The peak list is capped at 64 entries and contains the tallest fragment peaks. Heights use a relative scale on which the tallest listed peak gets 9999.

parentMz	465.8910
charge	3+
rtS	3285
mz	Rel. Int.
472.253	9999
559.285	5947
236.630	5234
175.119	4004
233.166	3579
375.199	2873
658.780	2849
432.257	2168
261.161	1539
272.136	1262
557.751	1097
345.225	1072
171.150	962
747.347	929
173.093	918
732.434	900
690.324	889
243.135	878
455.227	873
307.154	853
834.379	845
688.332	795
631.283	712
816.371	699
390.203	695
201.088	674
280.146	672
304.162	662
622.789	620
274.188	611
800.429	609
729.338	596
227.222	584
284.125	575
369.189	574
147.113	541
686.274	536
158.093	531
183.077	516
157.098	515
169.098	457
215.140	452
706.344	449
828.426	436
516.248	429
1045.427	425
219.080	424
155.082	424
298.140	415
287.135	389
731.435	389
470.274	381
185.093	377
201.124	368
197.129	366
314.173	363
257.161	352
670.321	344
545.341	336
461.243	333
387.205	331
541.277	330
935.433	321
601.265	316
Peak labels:
y4 472.253
y5 559.285
y4^2 236.630
y1 175.119
a2 233.166
y3 375.199
b2 261.161
y7 747.347
internal AT 173.093
y6 690.324
internal LE 243.135
y4-NH3 455.227
y8 834.379
b7-H2O 688.332
y8-H2O 816.371
b3 390.203
internal EA 201.088
y5^2 280.146
y2 304.162
y7-H2O 729.338
y1-NH3 158.093
internal EA-H2O 183.077
internal SP-CO 157.098
internal PA 169.098
internal LE-CO 215.140
b7 706.344
internal MS 219.080
internal AT-H2O 155.082
internal PAE 298.140
y2-NH3 287.135
internal SP 185.093
internal LEA 314.173
b4 461.243
y5-H2O 541.277
y9 935.433
Proposed peptides: {"FLEATSGMSPAER": "99%"}
PTMs: none; Elemental formula: C59H94N16O21S; Calculated monoisotopic mass: 1394.6500 Da; Error: +0.8 ppm; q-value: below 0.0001; Species: Danio rerio; Order not fixed by the main ion series: F1-L2

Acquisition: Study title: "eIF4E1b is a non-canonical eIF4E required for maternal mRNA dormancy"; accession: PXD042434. Sample from Danio rerio. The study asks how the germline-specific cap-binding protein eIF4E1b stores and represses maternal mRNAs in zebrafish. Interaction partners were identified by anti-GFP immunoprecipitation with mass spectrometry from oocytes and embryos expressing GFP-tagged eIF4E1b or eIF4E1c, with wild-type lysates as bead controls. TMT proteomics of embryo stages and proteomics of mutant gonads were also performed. Proteins were cut into peptides with trypsin. Dissociation method: HCD.